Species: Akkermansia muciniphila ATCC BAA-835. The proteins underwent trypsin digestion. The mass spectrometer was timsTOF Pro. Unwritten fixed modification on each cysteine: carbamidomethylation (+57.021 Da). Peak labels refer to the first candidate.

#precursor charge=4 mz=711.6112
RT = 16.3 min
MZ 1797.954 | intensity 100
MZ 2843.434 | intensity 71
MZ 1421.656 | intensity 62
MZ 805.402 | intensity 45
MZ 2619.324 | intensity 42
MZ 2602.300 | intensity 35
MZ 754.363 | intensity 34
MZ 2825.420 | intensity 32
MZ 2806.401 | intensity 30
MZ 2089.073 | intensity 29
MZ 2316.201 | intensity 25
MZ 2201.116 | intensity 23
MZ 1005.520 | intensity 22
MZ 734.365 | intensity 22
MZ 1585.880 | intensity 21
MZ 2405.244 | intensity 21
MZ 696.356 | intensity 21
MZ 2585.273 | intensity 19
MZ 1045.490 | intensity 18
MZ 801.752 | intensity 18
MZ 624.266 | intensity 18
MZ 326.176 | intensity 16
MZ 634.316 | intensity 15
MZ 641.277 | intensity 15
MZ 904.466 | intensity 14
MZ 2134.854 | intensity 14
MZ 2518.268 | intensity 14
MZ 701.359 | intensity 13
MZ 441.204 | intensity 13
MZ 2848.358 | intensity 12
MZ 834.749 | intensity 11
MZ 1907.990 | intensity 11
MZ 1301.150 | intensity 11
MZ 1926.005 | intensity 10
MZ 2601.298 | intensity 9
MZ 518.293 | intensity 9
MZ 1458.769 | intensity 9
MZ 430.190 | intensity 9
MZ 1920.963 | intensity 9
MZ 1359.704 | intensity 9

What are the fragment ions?
y4 518.293; y6 +TD 734.365; y7 +A 805.402; y8 +V 904.466; y9 +T 1005.520; y14 1585.880; y16 +PD 1797.954; y17 +Q 1926.005; y18 +Y 2089.073; y20 +NI 2316.201; y21^3+ +S 801.752; y22 +D 2518.268; y23 +T 2619.324; b3 +(pyro)-QLT 326.176; b4 +D 441.204; y17-18 1907.990; y23-18 2601.298; y23-17 2602.300; y23-18^2+ 1301.150; b6-18 624.266; precursor 2843.434; int DSNI 430.190

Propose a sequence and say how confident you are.
(pyro)-QLTDSNIYQPDKPLEITVATDKENK, high

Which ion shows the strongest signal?
For m/z 1797.954, the assignment is y16: the last 16 residues (PDKPLEITVATDKENK), charge 1+.

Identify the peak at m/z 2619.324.
m/z 2619.324 is labelled y23, which refers to the last 23 residues (TDSNIYQPDKPLEITVATDKENK), charge 1+.